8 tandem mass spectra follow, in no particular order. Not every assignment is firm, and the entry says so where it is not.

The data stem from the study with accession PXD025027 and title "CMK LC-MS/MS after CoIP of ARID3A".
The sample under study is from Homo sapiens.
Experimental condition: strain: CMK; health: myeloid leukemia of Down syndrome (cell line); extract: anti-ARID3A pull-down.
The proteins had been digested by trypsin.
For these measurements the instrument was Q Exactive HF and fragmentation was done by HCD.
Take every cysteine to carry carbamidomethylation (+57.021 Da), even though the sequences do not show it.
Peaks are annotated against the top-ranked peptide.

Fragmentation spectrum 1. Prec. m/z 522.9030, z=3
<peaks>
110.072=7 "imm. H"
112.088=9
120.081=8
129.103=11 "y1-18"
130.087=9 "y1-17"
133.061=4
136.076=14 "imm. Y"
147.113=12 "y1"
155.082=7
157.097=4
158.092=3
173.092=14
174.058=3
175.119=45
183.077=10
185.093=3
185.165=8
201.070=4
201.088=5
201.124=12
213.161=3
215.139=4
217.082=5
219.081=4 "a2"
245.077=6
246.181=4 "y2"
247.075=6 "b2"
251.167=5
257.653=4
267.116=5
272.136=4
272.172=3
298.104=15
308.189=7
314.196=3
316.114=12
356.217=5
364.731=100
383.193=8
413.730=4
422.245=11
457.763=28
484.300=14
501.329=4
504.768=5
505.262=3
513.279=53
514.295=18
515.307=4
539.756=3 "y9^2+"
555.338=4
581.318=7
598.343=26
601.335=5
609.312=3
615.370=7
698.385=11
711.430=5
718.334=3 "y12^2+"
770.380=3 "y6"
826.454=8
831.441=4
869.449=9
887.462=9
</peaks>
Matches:
* MDEIGNHYTEMVK 0.90
Mods: none | Bond coverage: 6 of 12 | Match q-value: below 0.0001 | Precursor neutral mass: 1565.687 Da | Order taken from the database: E3-I4, G5-H7, Y8-M11

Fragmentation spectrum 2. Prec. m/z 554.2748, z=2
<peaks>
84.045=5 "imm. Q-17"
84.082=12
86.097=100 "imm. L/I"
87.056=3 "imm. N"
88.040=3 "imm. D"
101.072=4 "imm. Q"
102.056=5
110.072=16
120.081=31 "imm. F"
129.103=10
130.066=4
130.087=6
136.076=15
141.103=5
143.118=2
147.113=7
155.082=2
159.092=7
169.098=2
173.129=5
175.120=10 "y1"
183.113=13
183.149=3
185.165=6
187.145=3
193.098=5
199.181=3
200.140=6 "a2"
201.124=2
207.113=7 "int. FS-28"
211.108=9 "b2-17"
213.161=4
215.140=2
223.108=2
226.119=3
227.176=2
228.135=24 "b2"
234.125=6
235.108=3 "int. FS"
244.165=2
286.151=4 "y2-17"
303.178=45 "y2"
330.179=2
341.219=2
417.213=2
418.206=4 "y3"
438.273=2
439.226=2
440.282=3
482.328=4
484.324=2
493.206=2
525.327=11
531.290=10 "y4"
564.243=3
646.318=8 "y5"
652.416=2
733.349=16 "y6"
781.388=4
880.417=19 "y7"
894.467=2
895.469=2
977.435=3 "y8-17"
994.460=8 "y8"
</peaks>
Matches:
* INFSDLDQR 0.99
Mods: none | Bond coverage: 8 of 8 | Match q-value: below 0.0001 | Precursor neutral mass: 1106.535 Da | Order taken from the database: none

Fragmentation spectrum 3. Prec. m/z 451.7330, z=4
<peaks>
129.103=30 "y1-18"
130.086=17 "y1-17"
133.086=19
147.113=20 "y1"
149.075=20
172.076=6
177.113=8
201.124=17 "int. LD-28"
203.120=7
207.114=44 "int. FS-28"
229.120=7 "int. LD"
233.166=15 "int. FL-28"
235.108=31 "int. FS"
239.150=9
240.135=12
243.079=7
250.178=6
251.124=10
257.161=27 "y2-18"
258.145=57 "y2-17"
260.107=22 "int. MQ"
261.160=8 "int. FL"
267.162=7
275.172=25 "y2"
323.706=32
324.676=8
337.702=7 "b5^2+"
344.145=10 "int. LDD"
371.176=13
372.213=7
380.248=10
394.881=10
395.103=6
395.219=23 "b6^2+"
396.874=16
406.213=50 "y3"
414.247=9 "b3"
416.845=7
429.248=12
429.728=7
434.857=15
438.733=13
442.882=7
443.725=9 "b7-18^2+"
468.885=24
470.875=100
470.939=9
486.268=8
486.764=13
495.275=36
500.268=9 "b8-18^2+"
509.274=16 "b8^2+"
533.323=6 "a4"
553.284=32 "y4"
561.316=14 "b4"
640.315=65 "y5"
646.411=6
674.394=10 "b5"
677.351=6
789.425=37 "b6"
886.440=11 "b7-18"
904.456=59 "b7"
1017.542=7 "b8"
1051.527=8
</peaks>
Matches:
* RKEFLDDLFSFMQK 0.99
Mods: none | Bond coverage: 11 of 13 | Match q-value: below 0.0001 | Precursor neutral mass: 1802.903 Da | Order taken from the database: R1-E3

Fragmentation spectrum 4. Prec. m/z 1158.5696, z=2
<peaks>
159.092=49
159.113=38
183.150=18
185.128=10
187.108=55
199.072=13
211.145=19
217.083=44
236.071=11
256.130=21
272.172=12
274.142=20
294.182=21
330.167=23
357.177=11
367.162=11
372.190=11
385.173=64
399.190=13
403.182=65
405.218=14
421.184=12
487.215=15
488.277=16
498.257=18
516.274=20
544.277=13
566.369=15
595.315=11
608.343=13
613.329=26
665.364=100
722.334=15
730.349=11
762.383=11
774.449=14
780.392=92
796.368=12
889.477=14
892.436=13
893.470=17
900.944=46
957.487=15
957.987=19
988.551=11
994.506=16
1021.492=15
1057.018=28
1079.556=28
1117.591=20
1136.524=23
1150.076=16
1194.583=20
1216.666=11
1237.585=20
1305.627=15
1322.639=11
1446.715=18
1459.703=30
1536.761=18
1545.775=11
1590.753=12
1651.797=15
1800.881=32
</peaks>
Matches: unidentified
Precursor neutral mass: 2315.125 Da

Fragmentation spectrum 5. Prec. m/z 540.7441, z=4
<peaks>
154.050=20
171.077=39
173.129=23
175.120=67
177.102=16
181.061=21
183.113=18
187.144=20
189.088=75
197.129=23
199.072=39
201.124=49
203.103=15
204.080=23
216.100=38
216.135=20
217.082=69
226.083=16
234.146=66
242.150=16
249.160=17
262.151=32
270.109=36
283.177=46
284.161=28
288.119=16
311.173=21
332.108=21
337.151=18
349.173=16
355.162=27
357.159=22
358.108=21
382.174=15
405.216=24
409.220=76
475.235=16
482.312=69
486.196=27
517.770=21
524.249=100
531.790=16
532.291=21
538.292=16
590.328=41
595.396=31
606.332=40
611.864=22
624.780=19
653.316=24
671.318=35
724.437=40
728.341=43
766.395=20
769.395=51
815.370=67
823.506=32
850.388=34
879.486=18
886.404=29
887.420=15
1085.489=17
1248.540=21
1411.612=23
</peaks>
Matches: no peptide assigned
Precursor neutral mass: 2158.947 Da

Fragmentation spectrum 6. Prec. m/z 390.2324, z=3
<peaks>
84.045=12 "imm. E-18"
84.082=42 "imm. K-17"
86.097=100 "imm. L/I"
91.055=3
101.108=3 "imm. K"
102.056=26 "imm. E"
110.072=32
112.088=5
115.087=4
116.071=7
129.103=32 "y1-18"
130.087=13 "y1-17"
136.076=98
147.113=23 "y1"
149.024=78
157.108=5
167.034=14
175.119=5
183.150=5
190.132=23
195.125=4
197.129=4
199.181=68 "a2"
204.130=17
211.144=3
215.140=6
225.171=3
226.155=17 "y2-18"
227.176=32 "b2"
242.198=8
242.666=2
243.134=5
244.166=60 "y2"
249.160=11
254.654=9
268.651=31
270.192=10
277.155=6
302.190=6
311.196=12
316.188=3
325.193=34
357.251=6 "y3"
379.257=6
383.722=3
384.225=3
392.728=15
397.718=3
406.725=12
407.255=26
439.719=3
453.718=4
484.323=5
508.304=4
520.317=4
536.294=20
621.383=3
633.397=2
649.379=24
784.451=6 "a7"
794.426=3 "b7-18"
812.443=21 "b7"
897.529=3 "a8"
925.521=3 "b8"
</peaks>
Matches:
* ILDVLEEIPK 0.50
Precursor neutral mass: 1167.675 Da

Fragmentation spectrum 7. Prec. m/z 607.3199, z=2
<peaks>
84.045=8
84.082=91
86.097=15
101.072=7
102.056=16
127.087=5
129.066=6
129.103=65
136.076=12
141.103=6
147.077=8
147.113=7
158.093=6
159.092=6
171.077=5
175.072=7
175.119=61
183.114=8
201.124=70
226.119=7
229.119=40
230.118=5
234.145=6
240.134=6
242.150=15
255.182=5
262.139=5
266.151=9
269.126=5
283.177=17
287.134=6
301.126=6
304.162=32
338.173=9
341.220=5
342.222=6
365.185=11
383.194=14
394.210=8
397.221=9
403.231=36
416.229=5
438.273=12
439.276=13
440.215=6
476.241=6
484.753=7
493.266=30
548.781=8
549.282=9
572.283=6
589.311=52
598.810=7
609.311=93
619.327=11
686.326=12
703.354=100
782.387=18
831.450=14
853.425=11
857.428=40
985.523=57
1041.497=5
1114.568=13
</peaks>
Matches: unassigned
Precursor neutral mass: 1212.625 Da

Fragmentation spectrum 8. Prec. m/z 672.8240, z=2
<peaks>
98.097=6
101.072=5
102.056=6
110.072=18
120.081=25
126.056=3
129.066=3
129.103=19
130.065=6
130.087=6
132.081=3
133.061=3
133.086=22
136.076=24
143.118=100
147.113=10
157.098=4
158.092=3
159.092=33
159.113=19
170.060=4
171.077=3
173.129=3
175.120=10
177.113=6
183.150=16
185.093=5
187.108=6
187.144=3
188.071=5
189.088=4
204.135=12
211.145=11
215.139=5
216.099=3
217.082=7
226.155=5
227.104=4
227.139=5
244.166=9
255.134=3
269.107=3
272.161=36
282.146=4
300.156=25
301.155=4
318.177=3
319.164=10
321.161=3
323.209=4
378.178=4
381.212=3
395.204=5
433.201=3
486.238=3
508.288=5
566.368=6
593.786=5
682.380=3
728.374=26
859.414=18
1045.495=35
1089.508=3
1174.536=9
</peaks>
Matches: unassigned
Precursor neutral mass: 1343.633 Da